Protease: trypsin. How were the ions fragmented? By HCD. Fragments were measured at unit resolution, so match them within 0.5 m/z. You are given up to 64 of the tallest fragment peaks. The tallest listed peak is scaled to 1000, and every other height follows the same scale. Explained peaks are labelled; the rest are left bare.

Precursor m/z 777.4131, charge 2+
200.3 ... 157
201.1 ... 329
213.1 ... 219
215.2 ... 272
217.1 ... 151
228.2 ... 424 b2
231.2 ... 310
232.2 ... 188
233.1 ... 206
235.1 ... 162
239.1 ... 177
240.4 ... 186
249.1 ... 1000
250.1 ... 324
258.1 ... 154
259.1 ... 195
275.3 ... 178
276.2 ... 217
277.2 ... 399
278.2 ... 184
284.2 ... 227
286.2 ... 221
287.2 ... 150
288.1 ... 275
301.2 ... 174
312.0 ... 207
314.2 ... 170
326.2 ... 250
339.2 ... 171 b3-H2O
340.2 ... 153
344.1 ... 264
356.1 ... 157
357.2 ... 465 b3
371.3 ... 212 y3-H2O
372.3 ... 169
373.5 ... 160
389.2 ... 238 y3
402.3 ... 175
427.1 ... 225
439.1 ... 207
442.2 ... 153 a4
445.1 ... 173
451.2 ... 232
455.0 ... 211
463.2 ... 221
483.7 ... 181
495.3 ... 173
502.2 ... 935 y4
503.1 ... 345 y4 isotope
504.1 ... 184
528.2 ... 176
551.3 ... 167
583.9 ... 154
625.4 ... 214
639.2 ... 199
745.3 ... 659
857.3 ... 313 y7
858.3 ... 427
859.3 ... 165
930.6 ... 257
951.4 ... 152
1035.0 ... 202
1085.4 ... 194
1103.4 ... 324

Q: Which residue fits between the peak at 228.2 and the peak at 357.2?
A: Delta = 129.0; match: glutamate (E) (residue mass 129.0).

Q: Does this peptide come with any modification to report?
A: No.

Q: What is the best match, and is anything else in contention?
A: NIELNIPEELQNK (prob. 99%)

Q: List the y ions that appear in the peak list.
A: y3, y4 and y7.

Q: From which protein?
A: Uncharacterized protein YdeI (ydeI, P96666), residues 131 to 143.